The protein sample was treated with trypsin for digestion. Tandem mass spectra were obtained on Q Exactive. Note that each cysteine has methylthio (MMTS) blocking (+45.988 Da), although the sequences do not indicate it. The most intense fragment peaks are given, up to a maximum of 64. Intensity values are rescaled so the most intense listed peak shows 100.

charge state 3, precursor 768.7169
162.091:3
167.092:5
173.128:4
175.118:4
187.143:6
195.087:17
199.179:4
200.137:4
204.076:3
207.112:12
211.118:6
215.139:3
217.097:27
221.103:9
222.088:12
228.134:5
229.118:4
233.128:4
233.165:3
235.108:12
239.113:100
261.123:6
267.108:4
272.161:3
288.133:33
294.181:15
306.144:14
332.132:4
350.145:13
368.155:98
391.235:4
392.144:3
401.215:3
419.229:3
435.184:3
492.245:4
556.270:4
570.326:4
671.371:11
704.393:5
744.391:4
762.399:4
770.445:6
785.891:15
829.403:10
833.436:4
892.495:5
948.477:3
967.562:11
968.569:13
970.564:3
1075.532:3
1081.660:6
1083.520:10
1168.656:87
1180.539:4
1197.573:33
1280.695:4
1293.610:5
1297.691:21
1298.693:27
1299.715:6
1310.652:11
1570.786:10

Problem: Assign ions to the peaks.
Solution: 704.393 is y6 | 833.436 is y7 +E | 1083.520 is y9 +SY | 1197.573 is y10 +N | 1310.652 is y11 +I | 1570.786 is y13 +PY | 785.891 is y13^2 | 829.403 is y14^2 +S | 235.108 is b2 +FS | 306.144 is b3 +A | 419.229 is b4 +I | 1180.539 is y10-NH3 | 217.097 is b2-H2O | 288.133 is b3-H2O | 401.215 is b4-H2O | 207.112 is a2 | 391.235 is a4 | 272.161 is internal SAI

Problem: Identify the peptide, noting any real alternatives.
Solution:
#1 FSAILDSPYINSYESNDIKK (prob. 99%)
Apparently also in the isolation window: THEPTTVVTYLFK (2+), giving 239.113 is b2 | 294.181 is y2 | 368.155 is b3 | 570.326 is y4 | 671.371 is y5 | 770.445 is y6 | 970.564 is y8 | 1168.656 is y10